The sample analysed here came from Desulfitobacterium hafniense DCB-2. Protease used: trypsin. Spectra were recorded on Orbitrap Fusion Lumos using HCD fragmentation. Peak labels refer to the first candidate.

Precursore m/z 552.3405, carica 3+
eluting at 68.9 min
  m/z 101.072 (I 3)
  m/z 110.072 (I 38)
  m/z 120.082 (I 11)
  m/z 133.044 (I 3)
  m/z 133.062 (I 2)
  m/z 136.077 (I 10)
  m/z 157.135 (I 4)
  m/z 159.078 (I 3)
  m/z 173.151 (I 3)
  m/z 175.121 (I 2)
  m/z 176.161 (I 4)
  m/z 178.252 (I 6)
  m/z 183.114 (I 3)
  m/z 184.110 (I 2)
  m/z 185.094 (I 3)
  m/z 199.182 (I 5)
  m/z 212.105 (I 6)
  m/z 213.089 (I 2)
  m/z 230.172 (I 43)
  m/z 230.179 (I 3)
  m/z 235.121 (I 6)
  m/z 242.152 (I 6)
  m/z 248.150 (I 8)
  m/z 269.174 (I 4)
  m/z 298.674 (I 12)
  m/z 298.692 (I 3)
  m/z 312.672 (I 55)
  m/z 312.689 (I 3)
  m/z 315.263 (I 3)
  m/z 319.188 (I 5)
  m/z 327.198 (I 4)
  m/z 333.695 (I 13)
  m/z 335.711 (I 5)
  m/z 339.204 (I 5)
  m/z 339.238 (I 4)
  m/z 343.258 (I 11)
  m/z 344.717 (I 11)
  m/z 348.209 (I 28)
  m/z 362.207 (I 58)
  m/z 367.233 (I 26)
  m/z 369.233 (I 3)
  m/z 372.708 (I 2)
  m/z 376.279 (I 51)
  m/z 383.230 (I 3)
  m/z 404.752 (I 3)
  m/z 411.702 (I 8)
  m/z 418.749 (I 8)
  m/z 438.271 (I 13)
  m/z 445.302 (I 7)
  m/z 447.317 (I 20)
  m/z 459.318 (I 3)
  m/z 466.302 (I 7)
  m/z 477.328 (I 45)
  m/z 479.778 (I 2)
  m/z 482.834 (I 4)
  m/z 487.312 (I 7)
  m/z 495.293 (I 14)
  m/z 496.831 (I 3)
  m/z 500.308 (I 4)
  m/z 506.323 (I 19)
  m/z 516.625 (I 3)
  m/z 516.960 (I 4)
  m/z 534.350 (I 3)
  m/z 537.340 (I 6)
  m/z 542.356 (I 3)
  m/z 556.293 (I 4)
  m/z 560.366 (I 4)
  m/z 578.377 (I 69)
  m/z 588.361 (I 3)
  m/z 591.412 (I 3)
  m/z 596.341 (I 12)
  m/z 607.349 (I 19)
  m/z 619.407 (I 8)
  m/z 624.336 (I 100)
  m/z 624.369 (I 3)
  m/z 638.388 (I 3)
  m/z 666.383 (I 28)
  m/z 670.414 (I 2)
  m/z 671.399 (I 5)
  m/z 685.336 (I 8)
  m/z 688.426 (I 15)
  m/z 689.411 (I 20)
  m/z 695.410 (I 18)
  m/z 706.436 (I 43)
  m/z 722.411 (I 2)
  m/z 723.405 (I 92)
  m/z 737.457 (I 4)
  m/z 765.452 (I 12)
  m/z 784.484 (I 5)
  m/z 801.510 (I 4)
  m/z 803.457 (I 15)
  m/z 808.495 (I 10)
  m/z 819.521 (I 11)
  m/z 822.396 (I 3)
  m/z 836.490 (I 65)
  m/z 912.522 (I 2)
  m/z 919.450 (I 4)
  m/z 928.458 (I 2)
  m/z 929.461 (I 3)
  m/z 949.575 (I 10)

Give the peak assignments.
376.279 (y1) | 477.328 (y2) | 578.377 (y3) | 706.436 (y4) | 819.521 (y5) | 367.233 (b1) | 438.271 (b2) | 495.293 (b3) | 248.150 (b3++) | 624.336 (b4) | 312.672 (b4++) | 723.405 (b5) | 362.207 (b5++) | 836.490 (b6) | 418.749 (b6++) | 949.575 (b7) | 459.318 (y2-H2O) | 560.366 (y3-H2O) | 688.426 (y4-H2O) | 689.411 (y4-NH3) | 344.717 (y4-H2O++) | 801.510 (y5-H2O) | 339.238 (a1) | 596.341 (a4) | 695.410 (a5) | 808.495 (a6) | 242.152 (int IQ) | 101.072 (immonium Q) | 110.072 (immonium H) | 230.172 (tag ion)

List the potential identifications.
(+229.16)-HAGEVLIQTTK(+229.16)
Estimated probability: 0.99
Could also be: none

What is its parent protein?
DUF4911 domain-containing protein (Dhaf_3557, B8FQB4), residues 45 to 55.

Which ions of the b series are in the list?
b1, b2, b3, b4, b5, b6 and b7.